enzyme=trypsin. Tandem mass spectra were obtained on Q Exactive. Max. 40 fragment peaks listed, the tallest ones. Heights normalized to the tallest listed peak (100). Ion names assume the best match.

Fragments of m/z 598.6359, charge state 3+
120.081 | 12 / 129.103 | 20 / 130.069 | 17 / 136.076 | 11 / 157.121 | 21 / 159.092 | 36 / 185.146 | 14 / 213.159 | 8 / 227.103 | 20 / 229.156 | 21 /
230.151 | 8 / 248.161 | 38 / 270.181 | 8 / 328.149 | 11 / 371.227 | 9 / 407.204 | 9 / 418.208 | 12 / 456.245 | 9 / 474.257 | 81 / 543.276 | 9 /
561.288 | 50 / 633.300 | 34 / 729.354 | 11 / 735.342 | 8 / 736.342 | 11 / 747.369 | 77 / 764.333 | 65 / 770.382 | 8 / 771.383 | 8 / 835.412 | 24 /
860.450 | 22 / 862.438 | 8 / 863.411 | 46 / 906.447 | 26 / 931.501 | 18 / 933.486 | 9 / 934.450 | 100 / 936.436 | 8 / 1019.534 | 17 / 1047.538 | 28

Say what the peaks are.
y1-H2O (129.10); Imm-Y (136.08); Imm-W (159.09); PE internal (227.10); y2-H2O (230.15); y2 (248.16); PET internal (328.15); b3 (407.20); y4-H2O (456.25); y4 (474.26); y5-H2O (543.28); y5 (561.29); b5 (633.30); y6-H2O (729.35); a6 (736.34); y6 (747.37); b6 (764.33); a7 (835.41); y7 (860.45); b7 (863.41); a8 (906.45); y8 (931.50); b8 (934.45); a9 (1019.53); b9 (1047.54)

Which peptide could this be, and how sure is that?
YSRPEMVAIWSPETK
Reliability: 99%
Close rivals: none